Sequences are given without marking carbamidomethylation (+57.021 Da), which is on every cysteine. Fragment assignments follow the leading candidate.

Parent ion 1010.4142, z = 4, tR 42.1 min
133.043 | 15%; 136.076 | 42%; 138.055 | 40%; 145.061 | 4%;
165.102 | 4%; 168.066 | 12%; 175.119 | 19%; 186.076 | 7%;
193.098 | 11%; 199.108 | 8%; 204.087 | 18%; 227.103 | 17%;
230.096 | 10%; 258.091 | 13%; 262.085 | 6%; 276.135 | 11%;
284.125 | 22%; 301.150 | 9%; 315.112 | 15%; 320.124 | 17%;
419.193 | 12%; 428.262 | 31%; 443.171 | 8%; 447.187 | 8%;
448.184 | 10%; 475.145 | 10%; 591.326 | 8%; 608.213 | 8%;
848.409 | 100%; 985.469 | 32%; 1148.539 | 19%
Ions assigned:
y1: 175.119
y4: 428.262
y5: 591.326
y7: 848.409
y8: 985.469
y9: 1148.539
b3: 320.124
b4: 448.184
b5: 608.213
a2: 145.061
internal PE-CO: 199.108
internal PE: 227.103
internal PC-CO: 230.096
internal PC: 258.091
internal TC: 262.085
internal FQ: 276.135
internal PEG: 284.125
internal CGP: 315.112
internal QCGP: 443.171
internal PEGY: 447.187
internal CGPC: 475.145
imm(C(cam)): 133.043
imm(Y): 136.076
What it could be:
1) DGFQCGPCPEGYTGNGVTCSDVDECKYHPCYPGVR	high, 90%
Chemical formula: C168H244N48O59S5 | Precursor mass error: +2.6 ppm | Share of listed intensity explained: 79% | Bonds covered: 9 of 34 | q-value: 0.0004 | Protein's organism: Equus caballus

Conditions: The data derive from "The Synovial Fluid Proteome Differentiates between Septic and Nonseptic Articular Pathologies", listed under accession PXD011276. Sample: Equus caballus. Sample details: material: synovial fluid; health: osteoarthritis; extract: ProteoMiner low-abundance protein enrichment, on-bead tryptic digest. The enzyme used for digestion was trypsin. Acquired on Q Exactive.